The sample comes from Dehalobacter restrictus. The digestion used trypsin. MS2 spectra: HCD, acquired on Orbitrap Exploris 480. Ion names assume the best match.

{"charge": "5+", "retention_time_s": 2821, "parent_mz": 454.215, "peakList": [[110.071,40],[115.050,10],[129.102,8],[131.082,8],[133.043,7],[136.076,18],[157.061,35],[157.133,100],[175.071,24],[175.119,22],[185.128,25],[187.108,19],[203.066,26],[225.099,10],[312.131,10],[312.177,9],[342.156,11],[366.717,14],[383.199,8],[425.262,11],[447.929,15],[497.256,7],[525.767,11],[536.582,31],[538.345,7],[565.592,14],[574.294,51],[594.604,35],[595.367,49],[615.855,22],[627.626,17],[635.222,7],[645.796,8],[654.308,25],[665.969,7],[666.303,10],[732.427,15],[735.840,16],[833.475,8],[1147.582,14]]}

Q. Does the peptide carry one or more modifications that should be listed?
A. Yes, the peptide bears carbamidomethylation on C10 and carbamidomethylation on C13.

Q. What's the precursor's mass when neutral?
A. Applying (m/z − 1.00728) × 5 yields 2266.039 Da.

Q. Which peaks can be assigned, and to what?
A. y1 +R (175.119) | y2 +H (312.177) | y3 +I (425.262) | y4 +I (538.345) | y5 +G (595.367) | y6 +H (732.427) | y6++ (366.717) | y7 +T (833.475) | y8++ +C(cam) (497.256) | y9++ +G (525.767) | y10 +P (1147.582) | y10++ (574.294) | y10+++ (383.199) | y11++ +C(cam) (654.308) | y12++ +Y (735.840) | y13+++ +H (536.582) | y14+++ +S (565.592) | y15+++ +S (594.604) | y16+++ +V (627.626) | y17+++ +D (665.969) | b2 +AL (185.128) | y11-NH3++ (645.796) | a2 (157.133) | int SS-H2O (157.061) | int SS (175.071) | int VS (187.108) | int SD (203.066) | int SH (225.099) | int SSH (312.131) | imm(H) (110.071) | imm(C(cam)) (133.043) | imm(Y) (136.076) | y17+++ M+1 (666.303)

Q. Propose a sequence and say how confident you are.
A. ALSDVSSHYC(cam)PGC(cam)THGIIHR
How sure: almost certain

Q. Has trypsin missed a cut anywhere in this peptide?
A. Zero missed sites.